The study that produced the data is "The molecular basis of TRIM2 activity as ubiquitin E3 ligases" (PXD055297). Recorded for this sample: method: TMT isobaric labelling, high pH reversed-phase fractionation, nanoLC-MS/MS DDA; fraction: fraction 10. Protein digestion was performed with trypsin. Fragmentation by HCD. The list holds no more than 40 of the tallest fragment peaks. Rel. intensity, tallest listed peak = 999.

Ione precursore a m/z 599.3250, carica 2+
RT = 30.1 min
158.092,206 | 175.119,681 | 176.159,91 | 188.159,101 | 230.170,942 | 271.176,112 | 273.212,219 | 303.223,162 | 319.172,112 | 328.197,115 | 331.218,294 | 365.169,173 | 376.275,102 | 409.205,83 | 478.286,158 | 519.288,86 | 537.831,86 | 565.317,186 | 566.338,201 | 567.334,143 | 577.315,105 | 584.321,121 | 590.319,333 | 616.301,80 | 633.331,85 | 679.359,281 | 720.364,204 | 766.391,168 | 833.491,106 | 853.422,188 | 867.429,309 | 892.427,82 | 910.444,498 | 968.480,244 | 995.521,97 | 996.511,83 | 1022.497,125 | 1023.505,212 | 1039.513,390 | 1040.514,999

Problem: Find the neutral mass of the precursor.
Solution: The value is 1196.635 Da, the product of (m/z − 1.00728) and 2.

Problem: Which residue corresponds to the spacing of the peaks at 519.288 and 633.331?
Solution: The spacing comes out at 114.043. That corresponds to asparagine (N), residue mass 114.043.

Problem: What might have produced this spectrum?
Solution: [+229.1629]-TFSNSSGLR - 0.99

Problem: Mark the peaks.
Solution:
- 158.092: y1-NH3
- 175.119: y1
- 230.170: intact tag
- 271.176: y2-NH3
- 303.223: a1
- 328.197: y3-NH3
- 331.218: b1
- 478.286: b2
- 519.288: y5
- 565.317: b3
- 590.319: precursor-H2O 2+
- 616.301: y6-NH3
- 633.331: y6
- 679.359: b4
- 720.364: y7
- 766.391: b5
- 853.422: b6
- 867.429: y8
- 892.427: b7-H2O
- 910.444: b7

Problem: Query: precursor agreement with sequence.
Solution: We calculate m/z 599.3249, so the error is +0.2 ppm.

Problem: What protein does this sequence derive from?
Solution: Zinc finger protein 62 homolog (ZFP62, Q8NB50, Homo sapiens), residues 289 to 297 (not unique: other genes encoding it, 1).

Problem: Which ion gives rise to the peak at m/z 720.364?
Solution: The peak at m/z 720.364 is assigned to y7, which represents the last 7 residues (SNSSGLR), charge 1+.